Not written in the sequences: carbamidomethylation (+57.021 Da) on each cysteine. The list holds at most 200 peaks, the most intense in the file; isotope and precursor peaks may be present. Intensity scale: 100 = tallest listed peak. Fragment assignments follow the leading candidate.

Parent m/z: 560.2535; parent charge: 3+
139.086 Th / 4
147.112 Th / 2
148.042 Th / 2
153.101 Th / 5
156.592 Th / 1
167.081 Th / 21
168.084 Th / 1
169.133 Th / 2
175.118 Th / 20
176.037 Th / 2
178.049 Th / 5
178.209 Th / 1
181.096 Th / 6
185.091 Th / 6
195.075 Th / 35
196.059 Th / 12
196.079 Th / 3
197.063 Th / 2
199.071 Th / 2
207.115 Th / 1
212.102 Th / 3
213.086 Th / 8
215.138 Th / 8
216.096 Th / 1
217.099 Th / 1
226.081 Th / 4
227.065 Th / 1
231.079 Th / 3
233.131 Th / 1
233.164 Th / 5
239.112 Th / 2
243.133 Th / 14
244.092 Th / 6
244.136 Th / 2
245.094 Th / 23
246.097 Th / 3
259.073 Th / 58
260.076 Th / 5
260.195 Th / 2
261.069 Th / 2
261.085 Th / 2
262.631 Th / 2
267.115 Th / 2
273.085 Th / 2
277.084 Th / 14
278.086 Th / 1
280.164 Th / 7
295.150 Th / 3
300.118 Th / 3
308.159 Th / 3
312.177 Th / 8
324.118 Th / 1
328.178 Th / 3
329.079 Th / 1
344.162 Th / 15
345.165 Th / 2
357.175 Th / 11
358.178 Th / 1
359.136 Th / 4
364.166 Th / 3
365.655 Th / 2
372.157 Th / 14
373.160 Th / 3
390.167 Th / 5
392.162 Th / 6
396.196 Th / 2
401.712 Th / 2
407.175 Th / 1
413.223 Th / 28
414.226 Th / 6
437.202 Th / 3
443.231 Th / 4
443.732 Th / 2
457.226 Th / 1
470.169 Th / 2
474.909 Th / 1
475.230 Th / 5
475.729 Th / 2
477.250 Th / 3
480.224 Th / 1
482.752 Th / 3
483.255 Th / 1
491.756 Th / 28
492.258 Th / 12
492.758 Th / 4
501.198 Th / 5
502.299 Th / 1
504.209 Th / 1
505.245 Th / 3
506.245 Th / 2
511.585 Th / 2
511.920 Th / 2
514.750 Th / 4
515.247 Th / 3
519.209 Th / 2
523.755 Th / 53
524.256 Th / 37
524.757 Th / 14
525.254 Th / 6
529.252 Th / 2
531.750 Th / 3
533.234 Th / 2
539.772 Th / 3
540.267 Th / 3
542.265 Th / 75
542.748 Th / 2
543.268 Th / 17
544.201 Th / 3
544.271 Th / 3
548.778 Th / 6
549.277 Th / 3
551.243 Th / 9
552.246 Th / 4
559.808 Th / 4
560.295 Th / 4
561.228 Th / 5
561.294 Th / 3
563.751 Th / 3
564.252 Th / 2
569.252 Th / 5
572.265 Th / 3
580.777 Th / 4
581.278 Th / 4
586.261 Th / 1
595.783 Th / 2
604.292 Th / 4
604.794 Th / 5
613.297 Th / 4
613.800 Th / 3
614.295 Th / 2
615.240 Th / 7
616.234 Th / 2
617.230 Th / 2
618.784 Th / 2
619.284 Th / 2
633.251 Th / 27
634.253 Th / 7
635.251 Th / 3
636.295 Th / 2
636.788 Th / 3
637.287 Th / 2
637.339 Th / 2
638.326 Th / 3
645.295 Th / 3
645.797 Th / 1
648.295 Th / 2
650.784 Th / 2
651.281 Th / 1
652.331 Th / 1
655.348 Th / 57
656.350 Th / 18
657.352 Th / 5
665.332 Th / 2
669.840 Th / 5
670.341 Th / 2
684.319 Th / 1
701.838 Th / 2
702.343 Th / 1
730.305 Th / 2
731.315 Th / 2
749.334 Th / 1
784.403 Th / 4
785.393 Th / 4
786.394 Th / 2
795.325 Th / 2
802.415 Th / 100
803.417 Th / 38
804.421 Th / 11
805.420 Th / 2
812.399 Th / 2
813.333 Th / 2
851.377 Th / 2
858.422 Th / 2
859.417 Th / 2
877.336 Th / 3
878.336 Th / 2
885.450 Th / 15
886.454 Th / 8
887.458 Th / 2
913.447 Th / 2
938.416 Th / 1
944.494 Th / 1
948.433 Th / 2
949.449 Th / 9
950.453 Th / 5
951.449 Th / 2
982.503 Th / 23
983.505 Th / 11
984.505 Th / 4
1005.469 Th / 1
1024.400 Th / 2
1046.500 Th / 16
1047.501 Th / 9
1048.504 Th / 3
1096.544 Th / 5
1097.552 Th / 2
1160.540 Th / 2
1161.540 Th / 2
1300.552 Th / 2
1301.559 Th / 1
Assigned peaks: 175.118: y1 +R, 312.177: y2 +H, 156.592: y2++, 413.223: y3 +T, 207.115: y3++, 542.265: y4 +E, 655.348: y5 +I, 328.178: y5++, 802.415: y6 +F, 401.712: y6++, 949.449: y7 +M(+15.99), 475.230: y7++, 1046.500: y8 +P, 523.755: y8++, 1160.540: y9 +N, 580.777: y9++, 645.295: y10++ +E, 701.838: y11++ +I, 277.084: b2 +EM(+15.99), 390.167: b3 +I, 519.209: b4 +E, 633.251: b5 +N, 730.305: b6 +P, 877.336: b7 +M(+15.99), 1024.400: b8 +F, 295.150: y2-NH3, 396.196: y3-NH3, 524.256: y4-H2O, 262.631: y4-H2O++, 637.339: y5-H2O, 638.326: y5-NH3, 784.403: y6-H2O, 785.393: y6-NH3, 885.450: y7-CH4SO, 443.231: y7-CH4SO++, 982.503: y8-CH4SO, 491.756: y8-CH4SO++, 514.750: y8-H2O++, 1096.544: y9-CH4SO, 548.778: y9-CH4SO++, 572.265: y9-NH3++, 613.297: y10-CH4SO++, 636.295: y10-H2O++, 636.788: y10-NH3++, 669.840: y11-CH4SO++, 213.086: b2-CH4SO, 259.073: b2-H2O, 372.157: b3-H2O, 501.198: b4-H2O, 569.252: b5-CH4SO, 615.240: b5-H2O, 212.102: internal-NP, 215.138: internal-IE-CO, 216.096: internal-EN-CO, 217.099: internal-PM(+15.99)-CO, 226.081: internal-EN-H2O, 239.112: internal-TH, 243.133: internal-IE, 244.092: internal-EN, 245.094: internal-PM(+15.99), 357.175: internal-IEN, 359.136: internal-NPM(+15.99), 392.162: internal-PM(+15.99)F, 504.209: internal-M(+15.99)IEN, 505.245: internal-PM(+15.99)FI, 244.136: internal-IE isotope, 246.097: internal-PM(+15.99) isotope, 260.076: b2-H2O isotope, 278.086: b2 isotope, 358.178: internal-IEN isotope, 373.160: b3-H2O isotope, 414.226: y3 isotope, 443.732: y7-CH4SO++ isotope, 475.729: y7++ isotope, 492.258: y8-CH4SO++ isotope, 492.758: y8-CH4SO++ 2nd isotope, 506.245: internal-PM(+15.99)FI isotope, 515.247: y8-H2O++ isotope, 525.254: y4-H2O isotope, 543.268: y4 isotope, 544.271: y4 2nd isotope, 549.277: y9-CH4SO++ isotope, 581.278: y9++ isotope, 613.800: y10-CH4SO++ isotope, 634.253: b5 isotope, 635.251: b5 2nd isotope, 637.287: y10-NH3++ isotope, 645.797: y10++ isotope, 656.350: y5 isotope, 657.352: y5 2nd isotope, 670.341: y11-CH4SO++ isotope, 702.343: y11++ isotope, 786.394: y6-NH3 isotope, 803.417: y6 isotope, 804.421: y6 2nd isotope, 805.420: y6 3rd isotope, 878.336: b7 isotope, 886.454: y7-CH4SO isotope, 887.458: y7-CH4SO 2nd isotope, 950.453: y7 isotope, 951.449: y7 2nd isotope, 983.505: y8-CH4SO isotope, 984.505: y8-CH4SO 2nd isotope, 1047.501: y8 isotope, 1048.504: y8 2nd isotope, 1097.552: y9-CH4SO isotope, 1161.540: y9 isotope
Candidate peptides:
1) EM(+15.99)IENPM(+15.99)FIETHR (confidence 99%)
PTMs: oxidation on M2 and oxidation on M7 | Calculated monoisotopic mass: 1677.7491 Da | Matched intensity: 76% | Bonds covered: 11 of 12 | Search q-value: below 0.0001 | Measured neutral mass: 1677.739 Da | Order not shown by the fragments: E1-M2

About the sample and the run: Organism(s): Flavobacterium johnsoniae UW101. Conditions of this sample: strain: UW101; material: soluble fraction; extract: SDS-PAGE gel bands, trypsin digest. The enzyme used for digestion was trypsin. The data come from Orbitrap Fusion Lumos.